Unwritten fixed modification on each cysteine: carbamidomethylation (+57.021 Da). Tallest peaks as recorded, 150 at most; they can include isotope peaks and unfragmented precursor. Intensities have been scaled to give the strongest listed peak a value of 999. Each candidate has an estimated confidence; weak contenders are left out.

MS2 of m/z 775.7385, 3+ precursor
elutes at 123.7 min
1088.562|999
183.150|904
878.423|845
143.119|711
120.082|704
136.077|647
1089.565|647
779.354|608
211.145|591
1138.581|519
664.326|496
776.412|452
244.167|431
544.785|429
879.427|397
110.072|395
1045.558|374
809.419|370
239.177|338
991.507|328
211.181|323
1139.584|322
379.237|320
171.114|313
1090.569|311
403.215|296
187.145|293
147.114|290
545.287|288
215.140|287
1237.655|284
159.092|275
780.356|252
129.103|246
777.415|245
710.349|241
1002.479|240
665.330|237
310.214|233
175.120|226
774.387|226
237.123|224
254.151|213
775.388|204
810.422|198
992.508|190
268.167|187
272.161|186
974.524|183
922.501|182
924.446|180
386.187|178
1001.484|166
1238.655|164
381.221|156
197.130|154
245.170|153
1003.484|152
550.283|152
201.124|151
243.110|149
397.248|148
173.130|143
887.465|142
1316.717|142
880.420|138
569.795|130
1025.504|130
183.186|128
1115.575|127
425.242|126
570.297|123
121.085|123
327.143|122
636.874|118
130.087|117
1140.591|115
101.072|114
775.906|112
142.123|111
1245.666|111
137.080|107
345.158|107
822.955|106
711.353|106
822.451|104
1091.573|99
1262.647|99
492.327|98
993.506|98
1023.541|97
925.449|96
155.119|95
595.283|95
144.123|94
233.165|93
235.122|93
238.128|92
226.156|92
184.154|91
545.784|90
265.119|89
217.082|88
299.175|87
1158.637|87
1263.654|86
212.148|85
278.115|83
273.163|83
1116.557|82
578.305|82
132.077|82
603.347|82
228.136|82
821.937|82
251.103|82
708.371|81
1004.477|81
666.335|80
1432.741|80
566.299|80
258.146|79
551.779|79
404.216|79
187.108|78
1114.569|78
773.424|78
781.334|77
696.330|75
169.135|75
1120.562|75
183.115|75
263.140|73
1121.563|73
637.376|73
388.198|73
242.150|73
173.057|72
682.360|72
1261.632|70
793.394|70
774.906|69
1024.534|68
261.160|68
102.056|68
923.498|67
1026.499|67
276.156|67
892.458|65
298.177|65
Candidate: ITTEQHVLTDVPLVDNFPMR (very high)
PTMs: none
Elemental formula: C103H165N27O32S
Calculated monoisotopic mass: 2324.1835 Da
Precursor mass error: +4.4 ppm
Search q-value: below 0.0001
Organism: Candida albicans
Order not fixed by the main ion series: I1-T2, T3-H6, T9-D10, P18-M19
Fragment assignments:
101.07,imm Q
102.06,imm E
110.07,imm H
120.08,imm F
121.09,imm F M+1
175.12,y(1)
187.15,a(2)
197.13,b(2)-H2O
215.14,b(2)
298.18,b(3)-H2O
310.21,int(VPL)
386.19,y(3)-NH3
403.22,y(3)
404.22,y(3) M+1
425.24,int(DVPL)
544.79,y(9)²⁺
545.29,y(9)²⁺ M+1
545.78,y(9)²⁺ M+2
550.28,y(4)
569.80,b(10)²⁺
570.30,b(10)²⁺ M+1
664.33,y(5)
665.33,y(5) M+1
666.34,y(5) M+2
710.35,b(6)
711.35,b(6) M+1
779.35,y(6)
780.36,y(6) M+1
809.42,b(7)
810.42,b(7) M+1
878.42,y(7)
879.43,y(7) M+1
922.50,b(8)
923.50,b(8) M+1
991.51,y(8)
992.51,y(8) M+1
993.51,y(8) M+2
1088.56,y(9)
1089.57,y(9) M+1
1090.57,y(9) M+2
1091.57,y(9) M+3
1120.56,b(10)-H2O
1121.56,b(10)-H2O M+1
1138.58,b(10)
1139.58,b(10) M+1
1140.59,b(10) M+2
1237.66,b(11)
1238.66,b(11) M+1

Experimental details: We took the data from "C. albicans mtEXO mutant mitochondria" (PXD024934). Sample organism: Candida albicans. The sample: material: isolated mitochondria; extract: FASP trypsin digest. Protease: trypsin. The peptide ions were fragmented by HCD; the mass spectrometer was LTQ Orbitrap Elite.